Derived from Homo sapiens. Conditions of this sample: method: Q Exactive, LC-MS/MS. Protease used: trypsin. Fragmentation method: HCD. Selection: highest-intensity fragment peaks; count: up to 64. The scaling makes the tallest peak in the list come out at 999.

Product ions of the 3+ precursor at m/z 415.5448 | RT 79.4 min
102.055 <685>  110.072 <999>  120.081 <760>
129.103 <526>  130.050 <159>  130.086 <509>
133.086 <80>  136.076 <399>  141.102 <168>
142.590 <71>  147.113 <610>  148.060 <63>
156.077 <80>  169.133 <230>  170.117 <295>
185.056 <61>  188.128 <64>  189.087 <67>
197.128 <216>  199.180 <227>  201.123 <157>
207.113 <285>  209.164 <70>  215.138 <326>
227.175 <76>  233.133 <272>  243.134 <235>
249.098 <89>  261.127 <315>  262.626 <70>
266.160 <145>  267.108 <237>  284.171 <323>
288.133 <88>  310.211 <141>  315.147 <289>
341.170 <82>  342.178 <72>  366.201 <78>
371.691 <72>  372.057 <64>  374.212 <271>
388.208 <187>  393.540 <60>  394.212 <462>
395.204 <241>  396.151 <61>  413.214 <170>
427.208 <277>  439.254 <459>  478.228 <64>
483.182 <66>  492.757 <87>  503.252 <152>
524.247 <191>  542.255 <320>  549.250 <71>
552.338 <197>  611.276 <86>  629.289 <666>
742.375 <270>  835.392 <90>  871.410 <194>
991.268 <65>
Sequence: M[+15.9949]LLELSEEHK, probability 0.99
Molecular formula: C53H89N13O19S | Precursor mass error: +0.6 ppm | Bonds covered: 8 of 9 | From protein: COMM domain-containing protein 2 (COMMD2, Q86X83) | Organism: Homo sapiens | Observed mass: 1243.613 Da
Assignments: {"imm E": 102.055, "imm H": 110.072, "y1-H2O": 129.103, "y1-NH3": 130.086, "y2++": 142.590, "y1": 147.113, "b2-CH4SO": 197.128, "int. LL-CO": 199.180, "int. LS": 201.123, "y3++": 207.113, "int. LE-CO": 215.138, "int. LL": 227.175, "a2": 233.133, "int. LE": 243.134, "int. EH-H2O": 249.098, "b2": 261.127, "y4-H2O++": 262.626, "y2-H2O": 266.160, "int. EH": 267.108, "y2": 284.171, "b3-CH4SO": 310.211, "y5++": 315.147, "y6++": 371.691, "b3": 374.212, "p-CH4SO+++": 394.212, "y3-H2O": 395.204, "int. EEH": 396.151, "y3": 413.214, "y7-H2O++": 427.208, "b4-CH4SO": 439.254, "int. SEEH": 483.182, "y8++": 492.757, "b4": 503.252, "y4-H2O": 524.247, "y4": 542.255, "b5-CH4SO": 552.338, "y5-H2O": 611.276, "y5": 629.289, "y6": 742.375, "y7": 871.410}